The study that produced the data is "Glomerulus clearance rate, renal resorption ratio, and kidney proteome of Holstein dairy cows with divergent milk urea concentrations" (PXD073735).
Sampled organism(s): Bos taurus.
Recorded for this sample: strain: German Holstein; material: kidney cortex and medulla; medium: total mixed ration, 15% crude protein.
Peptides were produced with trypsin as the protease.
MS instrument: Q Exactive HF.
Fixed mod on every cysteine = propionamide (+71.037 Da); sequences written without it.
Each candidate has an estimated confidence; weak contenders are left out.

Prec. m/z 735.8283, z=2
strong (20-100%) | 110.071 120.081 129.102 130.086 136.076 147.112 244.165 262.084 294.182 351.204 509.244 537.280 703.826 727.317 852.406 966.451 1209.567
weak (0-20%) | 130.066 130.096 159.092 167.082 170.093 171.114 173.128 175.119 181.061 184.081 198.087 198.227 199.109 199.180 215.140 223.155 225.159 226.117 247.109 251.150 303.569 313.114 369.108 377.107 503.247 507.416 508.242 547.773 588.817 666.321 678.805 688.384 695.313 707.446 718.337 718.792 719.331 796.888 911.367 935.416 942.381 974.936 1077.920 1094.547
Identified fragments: 147.112 = y1 | 294.182 = y2 | 351.204 = y3 | 537.280 = y4 | 666.321 = y5 | 852.406 = y6 | 966.451 = y7 | 1094.547 = y8 | 547.773 = y8^2 | 1209.567 = y9 | 678.805 = y10^2 | 262.084 = b2 | 377.107 = b3 | 129.102 = y1-H2O | 130.086 = y1-NH3 | 198.087 = b2-CH4SO | 313.114 = b3-CH4SO | 703.826 = prec-CH4SO^2 | 727.317 = prec-NH3^2 | 120.081 = imm F | 159.092 = imm W
Assignment: NM(ox)DKNWEWGFK (firm, 99%)
Precursor mass error: +1.5 ppm | Matched intensity: 56% | Bond coverage: 10 of 10 | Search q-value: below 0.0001 | Protein: Epoxide hydrolase 2 (EPHX2, F6QS88) | Stretches of unproven order: none